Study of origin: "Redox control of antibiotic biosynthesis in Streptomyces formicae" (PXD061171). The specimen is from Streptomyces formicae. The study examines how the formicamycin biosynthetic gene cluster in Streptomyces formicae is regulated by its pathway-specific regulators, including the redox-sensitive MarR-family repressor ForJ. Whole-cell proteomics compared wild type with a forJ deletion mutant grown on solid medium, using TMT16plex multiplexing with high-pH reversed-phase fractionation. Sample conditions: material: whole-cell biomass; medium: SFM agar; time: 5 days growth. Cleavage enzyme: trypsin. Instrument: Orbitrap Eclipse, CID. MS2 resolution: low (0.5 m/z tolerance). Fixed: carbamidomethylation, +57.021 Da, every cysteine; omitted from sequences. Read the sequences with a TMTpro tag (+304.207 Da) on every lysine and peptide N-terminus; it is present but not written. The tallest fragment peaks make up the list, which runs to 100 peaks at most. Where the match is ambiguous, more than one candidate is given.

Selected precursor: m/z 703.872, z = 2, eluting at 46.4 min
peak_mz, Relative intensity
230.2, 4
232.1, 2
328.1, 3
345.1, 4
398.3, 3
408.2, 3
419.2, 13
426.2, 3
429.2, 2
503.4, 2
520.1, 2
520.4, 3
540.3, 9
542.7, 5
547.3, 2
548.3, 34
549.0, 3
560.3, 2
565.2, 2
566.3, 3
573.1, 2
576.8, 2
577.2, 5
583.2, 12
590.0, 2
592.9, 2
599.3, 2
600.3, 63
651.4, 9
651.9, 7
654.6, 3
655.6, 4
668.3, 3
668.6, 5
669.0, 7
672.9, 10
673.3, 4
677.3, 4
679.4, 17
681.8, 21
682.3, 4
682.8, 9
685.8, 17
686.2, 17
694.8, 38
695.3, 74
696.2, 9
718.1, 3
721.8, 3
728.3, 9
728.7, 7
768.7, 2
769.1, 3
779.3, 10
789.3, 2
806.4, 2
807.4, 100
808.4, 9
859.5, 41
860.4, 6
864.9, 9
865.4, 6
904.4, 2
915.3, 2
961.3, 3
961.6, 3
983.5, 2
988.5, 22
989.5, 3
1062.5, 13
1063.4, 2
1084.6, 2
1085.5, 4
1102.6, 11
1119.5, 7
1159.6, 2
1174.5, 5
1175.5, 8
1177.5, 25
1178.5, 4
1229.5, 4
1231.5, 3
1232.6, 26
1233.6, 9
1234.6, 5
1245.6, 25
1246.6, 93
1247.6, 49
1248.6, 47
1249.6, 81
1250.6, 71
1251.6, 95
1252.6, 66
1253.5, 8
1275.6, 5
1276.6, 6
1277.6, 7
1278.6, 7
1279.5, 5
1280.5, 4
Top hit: NEMQPGTGIR (0.99)
Modifications: only the fixed ones
Share of listed intensity explained: 36%
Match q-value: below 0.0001
Protein match: Preprotein translocase subunit YajC (KY5_1301c, A0A291Q3N5)
Measured neutral mass: 1405.729 Da
Order not shown by the fragments: none
Fragment ions:
- 345.1: y3 +GIR
- 600.3: y6 +PGT
- 728.3: y7 +Q
- 859.5: y8 +M
- 988.5: y9 +E
- 419.2: b1 +N
- 548.3: b2 +E
- 679.4: b3 +M
- 807.4: b4 +Q
- 904.4: b5 +P
- 961.3: b6 +G
- 1062.5: b7 +T
- 1119.5: b8 +G
- 1232.6: b9 +I
- 583.2: y6-NH3
- 1102.6: b8-NH3
- 520.4: a2
- 651.4: a3
- 779.3: a4
- 695.3: precursor-H2O 2+
- 808.4: b4 M+1
- 860.4: y8 M+1
- 989.5: y9 M+1
- 1063.4: b7 M+1
- 1233.6: b9 M+1